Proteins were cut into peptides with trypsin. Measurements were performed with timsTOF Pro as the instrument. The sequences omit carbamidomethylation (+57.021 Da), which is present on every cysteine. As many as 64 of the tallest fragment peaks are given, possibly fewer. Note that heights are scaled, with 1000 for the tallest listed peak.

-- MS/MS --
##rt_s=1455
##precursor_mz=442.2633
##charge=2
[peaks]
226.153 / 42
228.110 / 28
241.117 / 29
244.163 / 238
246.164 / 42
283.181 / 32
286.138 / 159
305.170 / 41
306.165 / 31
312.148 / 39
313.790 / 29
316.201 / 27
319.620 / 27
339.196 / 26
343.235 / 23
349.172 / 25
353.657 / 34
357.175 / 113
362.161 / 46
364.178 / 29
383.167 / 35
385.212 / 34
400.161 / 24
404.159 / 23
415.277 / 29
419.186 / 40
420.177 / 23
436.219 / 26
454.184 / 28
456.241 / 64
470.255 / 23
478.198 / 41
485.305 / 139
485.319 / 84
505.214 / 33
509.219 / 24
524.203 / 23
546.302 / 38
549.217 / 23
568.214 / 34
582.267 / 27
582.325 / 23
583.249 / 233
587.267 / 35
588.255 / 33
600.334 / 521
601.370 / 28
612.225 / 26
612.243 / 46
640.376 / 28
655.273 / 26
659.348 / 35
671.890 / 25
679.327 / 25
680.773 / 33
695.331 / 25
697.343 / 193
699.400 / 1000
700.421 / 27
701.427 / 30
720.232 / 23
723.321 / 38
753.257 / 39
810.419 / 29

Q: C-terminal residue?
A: Residue: lysine (K).

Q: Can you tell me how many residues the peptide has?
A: Peptide length = 9 residues.

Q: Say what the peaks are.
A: 226.15 is y2-H2O | 244.16 is y2 | 286.14 is internal VDA | 357.18 is internal DAVA | 470.26 is b5 | 485.31 is y5 | 582.33 is y6-H2O | 600.33 is y6 | 640.38 is b7 | 699.40 is y7

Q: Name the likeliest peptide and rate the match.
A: AIVDAVAPK [probable, 85%]; alternatively ALVDAVAPK [unlikely, 10%]

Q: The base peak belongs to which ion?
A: The signal at m/z 699.400 is annotated y7: the last 7 residues (VDAVAPK), charge 1+.

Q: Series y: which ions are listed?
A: y2, y5, y6 and y7.

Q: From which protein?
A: PEP phosphonomutase related enzyme (CCNA_01980, A0A0H3CAU0), residues 192 to 200.

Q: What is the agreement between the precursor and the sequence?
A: The mass error is -6.1 ppm, as the calculated m/z is 442.2660.